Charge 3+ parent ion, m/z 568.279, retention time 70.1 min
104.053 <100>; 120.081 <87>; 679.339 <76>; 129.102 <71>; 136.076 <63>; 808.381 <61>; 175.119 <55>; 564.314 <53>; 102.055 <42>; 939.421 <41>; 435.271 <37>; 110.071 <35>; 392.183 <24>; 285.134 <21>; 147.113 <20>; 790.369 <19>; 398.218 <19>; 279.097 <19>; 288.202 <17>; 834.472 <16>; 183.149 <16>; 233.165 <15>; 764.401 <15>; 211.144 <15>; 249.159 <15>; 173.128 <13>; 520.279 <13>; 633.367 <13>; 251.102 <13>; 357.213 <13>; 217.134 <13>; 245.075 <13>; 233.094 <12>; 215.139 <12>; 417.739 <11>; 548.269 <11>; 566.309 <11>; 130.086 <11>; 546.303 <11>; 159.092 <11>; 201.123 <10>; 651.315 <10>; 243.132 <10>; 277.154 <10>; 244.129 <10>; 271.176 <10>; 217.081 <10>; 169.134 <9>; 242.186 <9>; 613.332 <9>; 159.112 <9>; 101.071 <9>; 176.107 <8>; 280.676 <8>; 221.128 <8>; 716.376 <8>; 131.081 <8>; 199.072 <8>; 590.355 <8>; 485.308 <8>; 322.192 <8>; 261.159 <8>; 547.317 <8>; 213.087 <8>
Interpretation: IKDYLMMEDEFIR - 99%
Elemental formula: C76H119N17O23S2; Monoisotopic mass: 1701.8106 Da; Source protein: 26S proteasome regulatory subunit 4 (Rpt2, P48601); Measured neutral mass: 1701.815 Da; Stretches of unproven order: I1-K2, L5-M6
Marked peaks: 102.06 = imm(E), 104.05 = imm(M), 120.08 = imm(F), 136.08 = imm(Y), 175.12 = y_1, 217.08 = internal ED-CO, 233.17 = internal FI-CO, 242.19 = b_2, 244.13 = internal KD, 245.08 = internal ED, 249.16 = internal YL-CO, 251.10 = internal DY-CO, 261.16 = internal FI, 271.18 = y_2-NH3, 277.15 = internal YL, 279.10 = internal DY, 288.20 = y_2, 357.21 = b_3, 392.18 = internal DYL, 435.27 = y_3, 520.28 = b_4, 546.30 = y_4-H2O, 564.31 = y_4, 679.34 = y_5, 764.40 = b_6, 790.37 = y_6-H2O, 808.38 = y_6, 939.42 = y_7

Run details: This one is from Drosophila melanogaster. The protease used was trypsin. Setup: Q Exactive, HCD.